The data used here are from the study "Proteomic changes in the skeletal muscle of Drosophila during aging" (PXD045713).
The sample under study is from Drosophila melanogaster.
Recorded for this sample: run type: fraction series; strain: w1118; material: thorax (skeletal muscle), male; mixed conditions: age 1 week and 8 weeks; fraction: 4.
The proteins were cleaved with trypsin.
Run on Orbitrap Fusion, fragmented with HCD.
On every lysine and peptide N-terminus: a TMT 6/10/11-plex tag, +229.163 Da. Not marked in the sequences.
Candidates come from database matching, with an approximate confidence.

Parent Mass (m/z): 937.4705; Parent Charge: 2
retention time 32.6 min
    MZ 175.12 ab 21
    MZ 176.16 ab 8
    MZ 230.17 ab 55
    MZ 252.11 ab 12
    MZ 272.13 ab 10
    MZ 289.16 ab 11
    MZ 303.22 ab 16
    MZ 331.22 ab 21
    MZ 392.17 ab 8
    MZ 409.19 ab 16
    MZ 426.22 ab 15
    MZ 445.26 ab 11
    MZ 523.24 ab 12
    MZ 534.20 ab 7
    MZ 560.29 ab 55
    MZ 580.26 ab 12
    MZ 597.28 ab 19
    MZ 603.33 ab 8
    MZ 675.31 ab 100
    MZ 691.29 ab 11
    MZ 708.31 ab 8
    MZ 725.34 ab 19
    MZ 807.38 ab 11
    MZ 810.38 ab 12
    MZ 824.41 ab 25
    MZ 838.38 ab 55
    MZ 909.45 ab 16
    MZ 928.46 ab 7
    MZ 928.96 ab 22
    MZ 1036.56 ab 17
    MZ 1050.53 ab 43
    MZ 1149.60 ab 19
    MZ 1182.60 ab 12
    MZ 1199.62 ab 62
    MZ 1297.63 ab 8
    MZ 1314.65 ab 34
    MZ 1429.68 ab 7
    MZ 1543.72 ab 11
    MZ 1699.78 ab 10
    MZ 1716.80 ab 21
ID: TNDDYVIVQGNHNR (very high)
Elemental formula: C76[13C]4H125N24[15N]O27 | Mass error: -0.9 ppm | Intensity explained: 89% | Organism: Drosophila melanogaster | Precursor neutral mass: 1872.926 Da | Order not shown by the fragments: V6-I7, G10-N11
Ion assignments:
mz,ion
175.12,y1
230.17,tag ion
252.11,int. NH
272.13,y2-NH3
289.16,y2
303.22,a1
331.22,b1
409.19,y3-NH3
426.22,y3
445.26,b2
523.24,y4-NH3
560.29,b3
580.26,y5-NH3
597.28,y5
675.31,b4
708.31,y6-NH3
725.34,y6
807.38,y7-NH3
810.38,a5
824.41,y7
838.38,b5
928.46,precursor-H2O²⁺
928.96,precursor-NH3²⁺
1036.56,y9
1050.53,b7
1149.60,b8
1182.60,y10-NH3
1199.62,y10
1297.63,y11-NH3
1314.65,y11
1429.68,y12
1543.72,y13